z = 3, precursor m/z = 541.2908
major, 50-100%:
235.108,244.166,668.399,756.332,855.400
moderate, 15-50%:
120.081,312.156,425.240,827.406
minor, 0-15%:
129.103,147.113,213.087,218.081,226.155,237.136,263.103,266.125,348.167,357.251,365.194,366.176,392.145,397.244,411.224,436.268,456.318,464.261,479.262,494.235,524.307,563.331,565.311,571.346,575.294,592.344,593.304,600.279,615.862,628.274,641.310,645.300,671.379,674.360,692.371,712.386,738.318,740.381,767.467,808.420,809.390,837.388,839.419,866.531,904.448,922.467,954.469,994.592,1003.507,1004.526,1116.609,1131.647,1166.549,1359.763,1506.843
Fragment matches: {"y1": 147.11, "y2": 244.17, "y3": 357.25, "y4": 456.32, "y5": 571.35, "y6": 668.40, "y7": 767.47, "y8": 866.53, "y9": 994.59, "y10": 1131.65, "y11²⁺": 615.86, "y12": 1359.76, "y13": 1506.84, "b2": 263.10, "b3": 392.15, "b5": 628.27, "b6": 756.33, "b7": 855.40, "b8": 954.47, "b10": 1166.55, "y1-H2O": 129.10, "y2-H2O": 226.16, "y12-H2O²⁺": 671.38, "b6-H2O": 738.32, "b7-H2O": 837.39, "a2": 235.11, "a5": 600.28, "a7": 827.41, "int. PD": 213.09, "int. VH": 237.14, "int. HQ": 266.13, "int. VPD": 312.16, "int. EVH-H2O": 348.17, "int. VHQ": 365.19, "int. EVH": 366.18, "int. VVPD": 411.22, "int. PDVI": 425.24, "int. VHQV": 464.26, "int. EVHQ": 494.24, "imm F": 120.08}
What it could be:
1. N[Deamidated]FEVHQVVPDVIPK [near certain, 98%]
Mods: deamidation on N1; Chemical formula: C75H116N18O22; Share of listed intensity explained: 86%; Cleavages seen: 13 of 13; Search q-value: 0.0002; Protein match: Protein D2-like isoform X1 (LOC113503210, A0A7E5WJL8); Position in protein: 37-50; Residues the ladder does not order: none

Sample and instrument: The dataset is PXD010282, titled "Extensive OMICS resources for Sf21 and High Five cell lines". Organisms in this study: Spodoptera frugiperda and Trichoplusia ni. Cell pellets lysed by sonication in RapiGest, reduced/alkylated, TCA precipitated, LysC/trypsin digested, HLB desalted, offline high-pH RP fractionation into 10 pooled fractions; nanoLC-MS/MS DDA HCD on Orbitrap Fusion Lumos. Conditions of this sample: strain: High Five; material: cells; extract: tryptic peptides, high pH reversed-phase prefractionated; method: MaxQuant Andromeda peak list, HCD FTMS. The proteins were cleaved with trypsin. Charge deconvolution was applied to those fragments whose charge was readable.